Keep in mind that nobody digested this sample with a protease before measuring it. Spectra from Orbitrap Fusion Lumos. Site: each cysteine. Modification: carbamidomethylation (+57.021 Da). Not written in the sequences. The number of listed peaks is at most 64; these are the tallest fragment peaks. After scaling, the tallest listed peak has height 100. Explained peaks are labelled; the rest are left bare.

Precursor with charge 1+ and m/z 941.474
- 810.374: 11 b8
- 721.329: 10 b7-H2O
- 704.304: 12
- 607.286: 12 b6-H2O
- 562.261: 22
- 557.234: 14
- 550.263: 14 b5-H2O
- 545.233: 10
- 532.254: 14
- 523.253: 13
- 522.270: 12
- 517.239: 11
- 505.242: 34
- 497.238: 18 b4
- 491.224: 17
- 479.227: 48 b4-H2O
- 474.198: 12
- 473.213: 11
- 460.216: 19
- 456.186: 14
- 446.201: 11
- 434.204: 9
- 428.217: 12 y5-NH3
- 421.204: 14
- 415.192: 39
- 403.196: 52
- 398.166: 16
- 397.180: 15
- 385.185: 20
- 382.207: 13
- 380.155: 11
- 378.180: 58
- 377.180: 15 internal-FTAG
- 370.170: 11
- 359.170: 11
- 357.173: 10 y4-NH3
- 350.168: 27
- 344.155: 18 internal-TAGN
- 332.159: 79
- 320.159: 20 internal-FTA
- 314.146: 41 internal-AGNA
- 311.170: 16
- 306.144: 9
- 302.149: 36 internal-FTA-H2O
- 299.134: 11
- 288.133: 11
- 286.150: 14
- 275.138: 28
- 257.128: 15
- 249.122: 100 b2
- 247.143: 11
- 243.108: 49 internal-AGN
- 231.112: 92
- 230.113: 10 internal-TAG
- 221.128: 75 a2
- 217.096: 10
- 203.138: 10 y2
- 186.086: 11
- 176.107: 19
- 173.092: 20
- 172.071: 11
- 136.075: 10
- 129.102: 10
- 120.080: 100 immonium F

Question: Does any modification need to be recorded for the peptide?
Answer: No, none to report.

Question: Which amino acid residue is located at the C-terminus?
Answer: Leucine or isoleucine [L/I].

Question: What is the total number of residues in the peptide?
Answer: Peptide length = 9 residues.

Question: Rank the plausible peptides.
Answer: FTFTAGNAL
Reliability: 99%